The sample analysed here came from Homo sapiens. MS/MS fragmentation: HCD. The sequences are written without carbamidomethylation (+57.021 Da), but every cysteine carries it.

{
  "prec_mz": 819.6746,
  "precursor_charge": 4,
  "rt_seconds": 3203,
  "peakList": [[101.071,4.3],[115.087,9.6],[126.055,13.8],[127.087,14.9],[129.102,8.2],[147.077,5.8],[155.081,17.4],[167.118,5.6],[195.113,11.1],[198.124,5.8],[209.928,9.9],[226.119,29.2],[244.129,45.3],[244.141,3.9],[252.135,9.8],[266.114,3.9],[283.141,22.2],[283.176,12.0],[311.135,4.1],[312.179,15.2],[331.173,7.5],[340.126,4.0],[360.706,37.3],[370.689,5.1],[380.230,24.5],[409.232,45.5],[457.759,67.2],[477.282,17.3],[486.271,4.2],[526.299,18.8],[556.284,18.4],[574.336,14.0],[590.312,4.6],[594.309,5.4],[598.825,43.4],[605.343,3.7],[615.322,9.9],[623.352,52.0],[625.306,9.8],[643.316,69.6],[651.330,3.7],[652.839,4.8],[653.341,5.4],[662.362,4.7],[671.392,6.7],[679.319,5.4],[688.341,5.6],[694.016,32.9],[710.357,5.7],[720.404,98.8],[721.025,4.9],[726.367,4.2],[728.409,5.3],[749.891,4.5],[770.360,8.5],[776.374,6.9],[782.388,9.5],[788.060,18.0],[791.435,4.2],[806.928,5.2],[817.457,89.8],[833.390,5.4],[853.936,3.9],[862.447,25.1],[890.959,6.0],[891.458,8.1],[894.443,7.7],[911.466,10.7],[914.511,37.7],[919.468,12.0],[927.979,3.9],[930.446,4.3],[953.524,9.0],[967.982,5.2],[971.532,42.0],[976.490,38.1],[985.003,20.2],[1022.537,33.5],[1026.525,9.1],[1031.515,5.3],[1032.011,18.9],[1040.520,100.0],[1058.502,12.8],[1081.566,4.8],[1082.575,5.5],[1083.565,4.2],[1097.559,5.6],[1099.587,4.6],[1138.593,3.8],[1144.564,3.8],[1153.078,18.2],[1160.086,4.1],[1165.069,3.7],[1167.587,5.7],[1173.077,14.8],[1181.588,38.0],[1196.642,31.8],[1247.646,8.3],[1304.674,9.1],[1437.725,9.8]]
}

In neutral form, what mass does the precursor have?
In daltons, 3274.669, from (m/z − 1.00728) × 4.

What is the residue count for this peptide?
Peptide length = 33 residues.

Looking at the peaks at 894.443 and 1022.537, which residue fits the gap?
The spacing of 128.094 matches lysine (K), whose residue mass is 128.095.

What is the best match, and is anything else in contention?
SRSPQSPPGKPQGPPPQGGNQPQGPPPPPGKPQ
Chance of being right: 0.99

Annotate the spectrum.
101.071 [imm. Q] | 127.087 [PG-CO internal] | 147.077 [y1] | 155.081 [PG internal] | 167.118 [PP-CO internal] | 195.113 [PP internal] | 226.119 [y2-H2O] | 244.129 [y2] | 244.141 [b2] | 252.135 [PPG internal] | 283.141 [PQG internal] | 283.176 [PGK internal] | 312.179 [y6^2] | 331.173 [b3] | 360.706 [y7^2] | 370.689 [b7^2] | 380.230 [PPGK internal] | 409.232 [y8^2] | 457.759 [y9^2] | 477.282 [PPGKP internal] | 486.271 [y10^2] | 526.299 [y5] | 556.284 [b5] | 574.336 [PPPPGK internal] | 590.312 [y12-NH3^2] | 594.309 [b18^3] | 598.825 [y12^2] | 605.343 [PPGKPQ internal] | 615.322 [b12-H2O^2] | 623.352 [y6] | 625.306 [b6-H2O] | 643.316 [b6] | 651.330 [b20^3] | 652.839 [b13^2] | 653.341 [b13^2 iso1] | 694.016 [b21^3] | 720.404 [y7] | 726.367 [b22^3] | 749.891 [b15^2] | 788.060 [b24^3] | 817.457 [y8] | 853.936 [b17-NH3^2] | 862.447 [b17^2] | 890.959 [b18^2] | 891.458 [b18^2 iso1] | 894.443 [b9] | 914.511 [y9] | 919.468 [b19^2] | 967.982 [b20-NH3^2] | 971.532 [y10] | 976.490 [b20^2] | 1022.537 [b10] | 1031.515 [b21-H2O^2] | 1032.011 [b21-NH3^2] | 1040.520 [b21^2] | 1099.587 [y11] | 1144.564 [b23-NH3^2] | 1153.078 [b23^2] | 1173.077 [b24-NH3^2] | 1181.588 [b24^2] | 1196.642 [y12] | 1247.646 [b12] | 1304.674 [b13]

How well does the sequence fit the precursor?
The m/z calculates to 819.6722, so the error is +3.0 ppm.

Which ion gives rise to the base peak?
m/z 1040.520 is identified as b21^2, representing the first 21 residues (SRSPQSPPGKPQGPPPQGGNQ), charge 2+.